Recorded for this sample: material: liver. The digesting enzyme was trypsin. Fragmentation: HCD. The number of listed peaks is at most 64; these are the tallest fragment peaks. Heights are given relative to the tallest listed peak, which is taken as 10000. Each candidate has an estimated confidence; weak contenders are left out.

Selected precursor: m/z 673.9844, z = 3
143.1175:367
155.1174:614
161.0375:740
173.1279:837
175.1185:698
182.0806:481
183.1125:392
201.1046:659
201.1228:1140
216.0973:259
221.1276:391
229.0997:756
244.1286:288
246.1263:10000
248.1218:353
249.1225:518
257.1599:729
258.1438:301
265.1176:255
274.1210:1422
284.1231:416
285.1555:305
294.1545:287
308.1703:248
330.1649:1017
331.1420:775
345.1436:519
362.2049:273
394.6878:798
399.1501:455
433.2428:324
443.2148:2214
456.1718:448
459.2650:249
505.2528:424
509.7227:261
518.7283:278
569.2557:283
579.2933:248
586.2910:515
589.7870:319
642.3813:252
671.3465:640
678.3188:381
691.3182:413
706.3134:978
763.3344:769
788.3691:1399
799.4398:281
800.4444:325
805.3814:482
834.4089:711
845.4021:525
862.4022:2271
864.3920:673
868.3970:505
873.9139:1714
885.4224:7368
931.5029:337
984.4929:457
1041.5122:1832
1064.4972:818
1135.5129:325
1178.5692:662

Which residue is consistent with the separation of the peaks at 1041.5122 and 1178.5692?
Difference 137.0570, in line with histidine (H) (residue mass 137.0589).

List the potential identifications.
C[+57.0215]IGPEGDLHGVPPGEC[+57.0215]AVR (very high, 99%)

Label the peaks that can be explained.
246.13	a2
885.42	y8
443.21	y8^2+
1041.51	y10
873.91	y17^2+
274.12	b2
788.37	y7
394.69	y7^2+
331.14	b3
257.16	y2-NH3
175.12	y1
1178.57	y11
845.40	y16^2+
868.40	y8-NH3
984.49	y9
399.15	int. PEGD
505.25	y4
284.12	int. GPE
691.32	y6
1135.51	b11
589.79	y11^2+
294.15	int. HGV
518.73	b10^2+
509.72	b10-H2O^2+
308.17	int. LHG

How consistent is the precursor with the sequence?
Since the calculated m/z is 673.9840, the error works out to +0.6 ppm.